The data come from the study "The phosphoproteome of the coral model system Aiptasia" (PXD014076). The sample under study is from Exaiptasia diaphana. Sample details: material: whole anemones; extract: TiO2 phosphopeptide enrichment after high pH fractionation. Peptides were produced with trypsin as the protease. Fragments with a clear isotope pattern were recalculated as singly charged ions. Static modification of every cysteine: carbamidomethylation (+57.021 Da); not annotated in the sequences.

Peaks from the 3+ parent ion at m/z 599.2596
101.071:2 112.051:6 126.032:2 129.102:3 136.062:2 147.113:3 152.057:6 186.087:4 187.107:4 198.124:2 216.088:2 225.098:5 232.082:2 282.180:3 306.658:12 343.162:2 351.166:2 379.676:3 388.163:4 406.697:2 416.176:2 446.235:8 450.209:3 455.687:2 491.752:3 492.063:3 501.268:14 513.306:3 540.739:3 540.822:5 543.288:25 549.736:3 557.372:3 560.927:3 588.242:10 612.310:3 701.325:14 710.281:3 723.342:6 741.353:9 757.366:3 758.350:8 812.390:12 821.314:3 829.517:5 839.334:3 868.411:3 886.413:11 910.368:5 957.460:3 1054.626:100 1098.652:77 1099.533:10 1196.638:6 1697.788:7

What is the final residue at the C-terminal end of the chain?
Arginine, R.

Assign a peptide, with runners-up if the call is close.
SHYAELGQAES(+79.97)PPSSR (confidence 0.99)

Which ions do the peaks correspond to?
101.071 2 immonium Q
112.051 6 unknown
126.032 2 unknown
129.102 3 unknown
136.062 2 unknown
147.113 3 unknown
152.057 6 unknown
186.087 4 unknown
187.107 4 unknown
198.124 2 unknown
216.088 2 unknown
225.098 5 b2
232.082 2 unknown
282.180 3 unknown
306.658 12 y6-H3PO4²⁺
343.162 2 unknown
351.166 2 b6²⁺
379.676 3 b7²⁺
388.163 4 b3
406.697 2 y8-H3PO4²⁺
416.176 2 unknown
446.235 8 y4
450.209 3 unknown
455.687 2 y8²⁺
491.752 3 unknown
492.063 3 unknown
501.268 14 unknown
513.306 3 unknown
540.739 3 unknown
540.822 5 unknown
543.288 25 y5
549.736 3 unknown
557.372 3 unknown
560.927 3 unknown
588.242 10 b5
612.310 3 y6-H3PO4
701.325 14 b6
710.281 3 y6
723.342 6 unknown
741.353 9 y7-H3PO4
757.366 3 unknown
758.350 8 b7
812.390 12 y8-H3PO4
821.314 3 y7-H2O
829.517 5 unknown
839.334 3 y7
868.411 3 unknown
886.413 11 b8
910.368 5 y8
957.460 3 unknown
1054.626 100 unknown
1098.652 77 unknown
1099.533 10 unknown
1196.638 6 unknown
1697.788 7 unknown

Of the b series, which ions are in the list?
b2, b3, b5, b6, b7 and b8.

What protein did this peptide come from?
C2 domain-containing protein (A0A913XLF1), residues 84 to 99.